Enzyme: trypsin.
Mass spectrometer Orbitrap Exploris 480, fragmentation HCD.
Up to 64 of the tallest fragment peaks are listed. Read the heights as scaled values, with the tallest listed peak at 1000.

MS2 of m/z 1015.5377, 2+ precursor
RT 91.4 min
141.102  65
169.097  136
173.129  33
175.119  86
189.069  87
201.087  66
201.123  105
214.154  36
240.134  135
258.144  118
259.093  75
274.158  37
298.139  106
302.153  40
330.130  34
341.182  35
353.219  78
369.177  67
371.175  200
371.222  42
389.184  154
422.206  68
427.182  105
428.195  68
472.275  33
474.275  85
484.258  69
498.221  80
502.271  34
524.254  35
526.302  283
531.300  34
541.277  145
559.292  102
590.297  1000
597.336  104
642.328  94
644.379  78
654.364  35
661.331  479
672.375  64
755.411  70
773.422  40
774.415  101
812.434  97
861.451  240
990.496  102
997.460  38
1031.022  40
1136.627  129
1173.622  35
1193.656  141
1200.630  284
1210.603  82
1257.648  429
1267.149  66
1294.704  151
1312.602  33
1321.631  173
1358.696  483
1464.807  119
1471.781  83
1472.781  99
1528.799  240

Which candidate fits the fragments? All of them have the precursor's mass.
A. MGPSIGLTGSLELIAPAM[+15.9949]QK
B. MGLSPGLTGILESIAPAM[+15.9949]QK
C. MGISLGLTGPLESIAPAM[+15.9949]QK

Choose C, MGISLGLTGPLESIAPAM[+15.9949]QK.

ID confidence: firm, 99%
Annotated peaks: y5 at 590.30; y13 at 1358.70; y6 at 661.33; y12 at 1257.65; y11 at 1200.63; y15 at 1528.80; y8 at 861.45; b4-18 at 371.18; b4 at 389.18; y13-64 at 1294.70; b6-18 at 541.28; y12-64 at 1193.66; internal AP at 169.10; internal APA at 240.13; y11-64 at 1136.63; y15-64 at 1464.81; y2-17 at 258.14; internal IS at 201.12; y6-64 at 597.34; b6 at 559.29; y9 at 990.50; y7 at 774.42; y14 iso1 at 1472.78; b9-18 at 812.43; b2 at 189.07; a5 at 474.28; y14 at 1471.78; internal IAPA at 353.22; a7 at 644.38; b8-18 at 755.41; b5-18 at 484.26; y3 at 422.21; internal AP-28 at 141.10; b7 at 672.38; b3 at 302.15; b8 at 773.42; a3 at 274.16; b7-18 at 654.36; b5 at 502.27; internal IS-28 at 173.13